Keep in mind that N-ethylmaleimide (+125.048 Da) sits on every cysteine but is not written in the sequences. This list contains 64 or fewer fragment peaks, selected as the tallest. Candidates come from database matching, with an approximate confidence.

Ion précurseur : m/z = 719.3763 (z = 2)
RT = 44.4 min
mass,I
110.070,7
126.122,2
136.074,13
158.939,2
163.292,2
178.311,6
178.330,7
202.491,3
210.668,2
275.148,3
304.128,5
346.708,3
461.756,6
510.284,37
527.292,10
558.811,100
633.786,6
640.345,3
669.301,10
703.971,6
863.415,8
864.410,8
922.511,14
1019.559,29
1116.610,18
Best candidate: ASYPPPNALPTGPR, 90%
Calculated monoisotopic mass: 1436.7412 Da
Intensity explained: 76%
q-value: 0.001
Precursor neutral mass: 1436.738 Da
Residues the ladder does not order: A1-S2, P6-L9, P10-R14
Interpreted peaks: y(5)+ = 527.292, y(9)+ = 922.511, y(9)++ = 461.756, y(10)+ = 1019.559, y(10)++ = 510.284, y(11)+ = 1116.610, y(11)++ = 558.811, y(12)++ = 640.345, b(3)-H2O+ = 304.128, Imm-Y = 136.074

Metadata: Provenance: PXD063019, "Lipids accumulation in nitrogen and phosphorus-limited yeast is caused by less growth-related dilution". The study's record names Yarrowia lipolytica and Rhodotorula toruloides. The proteins had been digested by trypsin. Peptide fragmentation: HCD.